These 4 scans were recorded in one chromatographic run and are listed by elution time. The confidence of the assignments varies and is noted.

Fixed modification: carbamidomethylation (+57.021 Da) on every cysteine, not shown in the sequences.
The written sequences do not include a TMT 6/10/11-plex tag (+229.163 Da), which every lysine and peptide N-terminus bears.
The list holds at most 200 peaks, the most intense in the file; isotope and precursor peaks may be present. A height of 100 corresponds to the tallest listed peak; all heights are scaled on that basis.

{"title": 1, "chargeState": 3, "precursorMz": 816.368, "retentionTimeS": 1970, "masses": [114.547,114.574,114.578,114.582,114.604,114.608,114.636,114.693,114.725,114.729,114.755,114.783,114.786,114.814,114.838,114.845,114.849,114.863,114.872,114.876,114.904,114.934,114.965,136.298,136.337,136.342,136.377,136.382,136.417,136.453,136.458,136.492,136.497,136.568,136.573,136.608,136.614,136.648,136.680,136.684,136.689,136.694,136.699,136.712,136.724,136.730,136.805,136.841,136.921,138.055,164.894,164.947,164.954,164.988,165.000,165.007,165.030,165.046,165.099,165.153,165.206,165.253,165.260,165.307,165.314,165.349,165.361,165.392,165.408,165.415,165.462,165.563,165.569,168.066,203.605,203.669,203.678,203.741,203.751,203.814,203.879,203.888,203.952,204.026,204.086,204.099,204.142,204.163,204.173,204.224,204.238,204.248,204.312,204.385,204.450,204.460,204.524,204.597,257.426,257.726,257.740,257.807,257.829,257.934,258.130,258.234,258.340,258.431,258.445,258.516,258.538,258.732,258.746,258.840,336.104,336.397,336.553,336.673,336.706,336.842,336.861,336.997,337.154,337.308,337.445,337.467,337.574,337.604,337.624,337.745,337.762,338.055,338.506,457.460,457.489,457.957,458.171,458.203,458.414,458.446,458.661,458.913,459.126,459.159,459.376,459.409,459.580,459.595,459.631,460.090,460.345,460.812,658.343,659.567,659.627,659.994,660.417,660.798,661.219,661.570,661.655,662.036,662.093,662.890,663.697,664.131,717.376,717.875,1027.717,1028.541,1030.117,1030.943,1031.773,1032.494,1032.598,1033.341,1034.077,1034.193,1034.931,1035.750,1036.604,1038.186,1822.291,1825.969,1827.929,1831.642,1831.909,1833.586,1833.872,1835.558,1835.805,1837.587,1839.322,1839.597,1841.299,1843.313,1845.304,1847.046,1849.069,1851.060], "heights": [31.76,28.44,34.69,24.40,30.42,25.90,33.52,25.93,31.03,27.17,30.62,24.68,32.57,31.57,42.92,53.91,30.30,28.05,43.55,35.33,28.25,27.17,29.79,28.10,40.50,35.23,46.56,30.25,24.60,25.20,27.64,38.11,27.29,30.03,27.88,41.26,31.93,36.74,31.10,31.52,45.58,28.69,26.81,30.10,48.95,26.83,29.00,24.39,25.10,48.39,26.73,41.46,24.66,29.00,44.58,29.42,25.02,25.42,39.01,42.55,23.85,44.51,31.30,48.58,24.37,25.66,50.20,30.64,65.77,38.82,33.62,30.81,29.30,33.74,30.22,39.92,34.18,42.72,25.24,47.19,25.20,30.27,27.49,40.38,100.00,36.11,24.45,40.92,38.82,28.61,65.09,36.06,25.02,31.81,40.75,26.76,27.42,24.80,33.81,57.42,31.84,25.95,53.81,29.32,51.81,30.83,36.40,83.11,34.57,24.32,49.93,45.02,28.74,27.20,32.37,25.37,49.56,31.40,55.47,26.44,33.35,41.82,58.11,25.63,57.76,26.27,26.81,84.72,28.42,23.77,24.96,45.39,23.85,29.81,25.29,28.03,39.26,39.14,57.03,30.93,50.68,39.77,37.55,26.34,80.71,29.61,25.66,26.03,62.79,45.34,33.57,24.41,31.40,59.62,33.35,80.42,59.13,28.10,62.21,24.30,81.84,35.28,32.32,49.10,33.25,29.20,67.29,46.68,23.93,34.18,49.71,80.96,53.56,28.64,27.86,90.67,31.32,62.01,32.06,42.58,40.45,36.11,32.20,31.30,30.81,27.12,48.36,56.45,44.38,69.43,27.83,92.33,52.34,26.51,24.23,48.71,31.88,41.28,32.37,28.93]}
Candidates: unidentified
Neutral mass: 2446.082 Da

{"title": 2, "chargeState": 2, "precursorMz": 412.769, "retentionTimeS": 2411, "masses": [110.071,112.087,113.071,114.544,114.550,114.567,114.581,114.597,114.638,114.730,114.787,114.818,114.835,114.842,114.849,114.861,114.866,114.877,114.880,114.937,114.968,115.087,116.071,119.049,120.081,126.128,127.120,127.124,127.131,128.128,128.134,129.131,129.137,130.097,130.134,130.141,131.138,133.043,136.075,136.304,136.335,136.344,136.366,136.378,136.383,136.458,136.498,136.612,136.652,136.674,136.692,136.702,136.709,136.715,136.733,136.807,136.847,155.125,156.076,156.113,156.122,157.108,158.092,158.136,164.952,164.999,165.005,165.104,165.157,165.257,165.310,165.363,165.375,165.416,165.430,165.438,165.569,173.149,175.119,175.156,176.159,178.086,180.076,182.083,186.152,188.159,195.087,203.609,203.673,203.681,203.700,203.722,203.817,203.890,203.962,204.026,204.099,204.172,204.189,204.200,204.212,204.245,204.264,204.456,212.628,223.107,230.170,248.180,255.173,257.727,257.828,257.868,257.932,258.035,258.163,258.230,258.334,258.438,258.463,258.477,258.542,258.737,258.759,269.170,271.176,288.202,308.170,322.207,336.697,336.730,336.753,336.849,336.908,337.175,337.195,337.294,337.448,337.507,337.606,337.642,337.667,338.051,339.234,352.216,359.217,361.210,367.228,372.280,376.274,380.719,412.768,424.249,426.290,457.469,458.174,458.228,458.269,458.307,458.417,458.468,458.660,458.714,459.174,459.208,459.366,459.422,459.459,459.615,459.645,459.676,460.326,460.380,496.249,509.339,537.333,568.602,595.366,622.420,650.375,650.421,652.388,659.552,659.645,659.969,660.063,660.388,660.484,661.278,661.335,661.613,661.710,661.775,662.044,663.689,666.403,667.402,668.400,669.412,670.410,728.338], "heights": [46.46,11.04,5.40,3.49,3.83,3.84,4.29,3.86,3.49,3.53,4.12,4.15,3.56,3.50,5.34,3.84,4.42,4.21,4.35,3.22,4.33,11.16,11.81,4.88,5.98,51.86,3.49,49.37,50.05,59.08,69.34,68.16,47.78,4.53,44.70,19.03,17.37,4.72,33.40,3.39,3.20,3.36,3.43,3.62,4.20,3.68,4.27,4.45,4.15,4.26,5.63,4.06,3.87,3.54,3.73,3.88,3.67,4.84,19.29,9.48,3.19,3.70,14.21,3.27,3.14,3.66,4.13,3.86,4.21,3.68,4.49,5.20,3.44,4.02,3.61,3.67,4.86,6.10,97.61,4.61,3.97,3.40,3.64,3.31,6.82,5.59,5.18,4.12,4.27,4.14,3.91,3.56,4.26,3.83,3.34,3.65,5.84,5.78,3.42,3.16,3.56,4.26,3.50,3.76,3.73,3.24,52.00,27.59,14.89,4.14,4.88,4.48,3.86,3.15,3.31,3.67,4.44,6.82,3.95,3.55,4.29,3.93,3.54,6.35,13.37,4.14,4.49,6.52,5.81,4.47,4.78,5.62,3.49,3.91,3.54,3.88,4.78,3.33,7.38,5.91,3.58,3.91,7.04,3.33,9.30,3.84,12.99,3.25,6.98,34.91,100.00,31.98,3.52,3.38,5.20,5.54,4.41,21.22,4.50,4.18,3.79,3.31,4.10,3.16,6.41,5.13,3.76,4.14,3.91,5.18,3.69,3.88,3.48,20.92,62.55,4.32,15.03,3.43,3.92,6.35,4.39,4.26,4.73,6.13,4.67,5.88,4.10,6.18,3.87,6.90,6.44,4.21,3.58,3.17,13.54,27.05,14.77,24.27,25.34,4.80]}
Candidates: no confident match
Neutral mass: 823.523 Da

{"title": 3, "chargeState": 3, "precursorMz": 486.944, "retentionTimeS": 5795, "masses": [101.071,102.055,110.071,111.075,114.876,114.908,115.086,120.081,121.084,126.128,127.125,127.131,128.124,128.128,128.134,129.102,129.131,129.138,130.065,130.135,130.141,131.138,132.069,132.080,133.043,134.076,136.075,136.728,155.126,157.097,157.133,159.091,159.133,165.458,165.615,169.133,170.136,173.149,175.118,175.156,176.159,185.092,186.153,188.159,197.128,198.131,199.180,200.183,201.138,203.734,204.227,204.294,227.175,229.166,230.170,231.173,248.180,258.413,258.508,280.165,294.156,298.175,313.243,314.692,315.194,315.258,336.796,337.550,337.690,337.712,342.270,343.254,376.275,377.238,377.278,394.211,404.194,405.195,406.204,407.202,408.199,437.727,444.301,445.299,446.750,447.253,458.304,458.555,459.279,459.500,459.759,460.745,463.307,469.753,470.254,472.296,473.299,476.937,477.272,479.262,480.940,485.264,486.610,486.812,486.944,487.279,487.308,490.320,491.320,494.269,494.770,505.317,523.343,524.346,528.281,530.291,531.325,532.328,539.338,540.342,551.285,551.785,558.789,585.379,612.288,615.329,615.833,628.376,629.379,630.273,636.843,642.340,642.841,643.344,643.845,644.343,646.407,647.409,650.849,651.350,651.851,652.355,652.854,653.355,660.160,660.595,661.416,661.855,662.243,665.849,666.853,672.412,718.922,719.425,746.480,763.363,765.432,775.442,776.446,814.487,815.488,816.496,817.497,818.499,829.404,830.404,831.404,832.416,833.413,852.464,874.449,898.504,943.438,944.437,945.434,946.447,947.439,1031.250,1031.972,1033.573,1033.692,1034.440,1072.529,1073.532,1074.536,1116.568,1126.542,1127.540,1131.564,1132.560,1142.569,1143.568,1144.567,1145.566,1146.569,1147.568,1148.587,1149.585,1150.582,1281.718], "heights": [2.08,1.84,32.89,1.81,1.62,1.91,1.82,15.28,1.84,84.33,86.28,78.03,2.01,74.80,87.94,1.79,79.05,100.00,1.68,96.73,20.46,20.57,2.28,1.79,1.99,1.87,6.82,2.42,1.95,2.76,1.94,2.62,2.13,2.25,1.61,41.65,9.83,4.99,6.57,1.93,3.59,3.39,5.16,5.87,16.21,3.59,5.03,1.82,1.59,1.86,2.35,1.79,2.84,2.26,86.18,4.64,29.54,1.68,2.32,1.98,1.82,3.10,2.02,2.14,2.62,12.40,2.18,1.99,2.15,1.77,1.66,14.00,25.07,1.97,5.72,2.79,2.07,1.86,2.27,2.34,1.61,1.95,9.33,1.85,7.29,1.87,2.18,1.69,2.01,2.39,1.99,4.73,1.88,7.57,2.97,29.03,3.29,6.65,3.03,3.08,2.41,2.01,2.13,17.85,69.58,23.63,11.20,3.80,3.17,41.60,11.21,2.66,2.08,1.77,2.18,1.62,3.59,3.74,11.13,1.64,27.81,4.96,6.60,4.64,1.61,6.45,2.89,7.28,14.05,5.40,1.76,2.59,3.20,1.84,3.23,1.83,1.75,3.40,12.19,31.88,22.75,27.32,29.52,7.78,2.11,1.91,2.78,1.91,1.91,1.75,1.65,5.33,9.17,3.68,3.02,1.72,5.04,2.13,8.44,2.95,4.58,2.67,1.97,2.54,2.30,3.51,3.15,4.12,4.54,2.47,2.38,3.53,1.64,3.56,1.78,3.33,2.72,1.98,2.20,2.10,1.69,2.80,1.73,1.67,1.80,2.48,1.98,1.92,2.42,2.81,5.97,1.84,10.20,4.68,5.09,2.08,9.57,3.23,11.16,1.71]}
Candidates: unassigned
Neutral mass: 1457.810 Da

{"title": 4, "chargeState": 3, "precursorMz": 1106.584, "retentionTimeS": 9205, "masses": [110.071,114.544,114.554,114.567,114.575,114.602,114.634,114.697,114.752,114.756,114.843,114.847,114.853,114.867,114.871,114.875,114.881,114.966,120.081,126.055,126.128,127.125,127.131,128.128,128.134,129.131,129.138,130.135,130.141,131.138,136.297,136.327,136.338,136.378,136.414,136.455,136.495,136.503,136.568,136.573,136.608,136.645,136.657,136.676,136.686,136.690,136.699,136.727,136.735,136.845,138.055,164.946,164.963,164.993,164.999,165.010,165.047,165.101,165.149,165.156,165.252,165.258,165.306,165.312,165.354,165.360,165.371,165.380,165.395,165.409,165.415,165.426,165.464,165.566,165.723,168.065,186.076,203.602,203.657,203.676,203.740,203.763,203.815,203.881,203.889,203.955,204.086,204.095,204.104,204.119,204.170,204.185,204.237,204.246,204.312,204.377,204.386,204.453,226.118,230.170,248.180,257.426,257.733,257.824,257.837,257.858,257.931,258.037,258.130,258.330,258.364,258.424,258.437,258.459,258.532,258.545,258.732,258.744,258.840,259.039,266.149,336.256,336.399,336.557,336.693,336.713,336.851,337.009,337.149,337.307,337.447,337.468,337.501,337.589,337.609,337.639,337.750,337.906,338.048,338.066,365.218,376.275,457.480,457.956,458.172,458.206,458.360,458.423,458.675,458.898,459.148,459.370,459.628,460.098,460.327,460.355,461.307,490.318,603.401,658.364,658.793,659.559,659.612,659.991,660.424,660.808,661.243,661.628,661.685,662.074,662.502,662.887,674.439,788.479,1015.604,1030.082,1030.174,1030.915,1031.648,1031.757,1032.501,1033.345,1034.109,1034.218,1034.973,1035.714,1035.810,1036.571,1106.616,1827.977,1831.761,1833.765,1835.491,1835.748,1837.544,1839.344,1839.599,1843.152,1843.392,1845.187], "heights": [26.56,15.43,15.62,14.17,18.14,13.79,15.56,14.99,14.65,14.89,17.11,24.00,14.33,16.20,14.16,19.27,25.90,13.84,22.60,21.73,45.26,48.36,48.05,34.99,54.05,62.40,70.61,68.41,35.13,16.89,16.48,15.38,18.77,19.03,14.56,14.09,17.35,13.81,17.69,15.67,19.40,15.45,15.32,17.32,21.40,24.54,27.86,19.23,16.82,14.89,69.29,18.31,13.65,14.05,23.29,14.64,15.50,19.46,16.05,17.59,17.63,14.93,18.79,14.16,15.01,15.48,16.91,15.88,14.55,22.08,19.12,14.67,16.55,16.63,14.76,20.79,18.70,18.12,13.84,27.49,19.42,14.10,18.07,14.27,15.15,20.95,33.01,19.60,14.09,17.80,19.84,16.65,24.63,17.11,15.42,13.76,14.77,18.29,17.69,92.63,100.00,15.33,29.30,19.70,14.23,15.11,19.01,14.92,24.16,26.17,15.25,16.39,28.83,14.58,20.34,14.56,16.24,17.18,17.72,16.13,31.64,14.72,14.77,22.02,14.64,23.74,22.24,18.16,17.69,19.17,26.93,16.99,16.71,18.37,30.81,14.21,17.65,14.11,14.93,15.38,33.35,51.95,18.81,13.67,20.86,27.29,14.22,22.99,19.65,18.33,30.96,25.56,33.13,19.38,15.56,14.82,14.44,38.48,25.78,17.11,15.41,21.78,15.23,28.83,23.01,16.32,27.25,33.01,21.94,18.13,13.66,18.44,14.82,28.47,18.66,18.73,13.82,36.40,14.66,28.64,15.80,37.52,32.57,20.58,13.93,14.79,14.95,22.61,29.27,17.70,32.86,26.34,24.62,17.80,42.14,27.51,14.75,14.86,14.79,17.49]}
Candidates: no reliable match
Neutral mass: 3316.730 Da

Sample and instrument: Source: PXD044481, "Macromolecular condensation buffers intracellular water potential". The sample was sourced from Mus musculus. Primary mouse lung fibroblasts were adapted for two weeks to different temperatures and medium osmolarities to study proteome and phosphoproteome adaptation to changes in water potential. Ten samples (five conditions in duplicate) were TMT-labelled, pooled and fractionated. Sample details: material: primary lung fibroblasts; tmt channels: control, hypoosmotic, hyperosmotic, low temperature, high temperature (duplicates) mixed in one run. Protease used: trypsin. The spectra come from Q Exactive, and fragmentation was by HCD.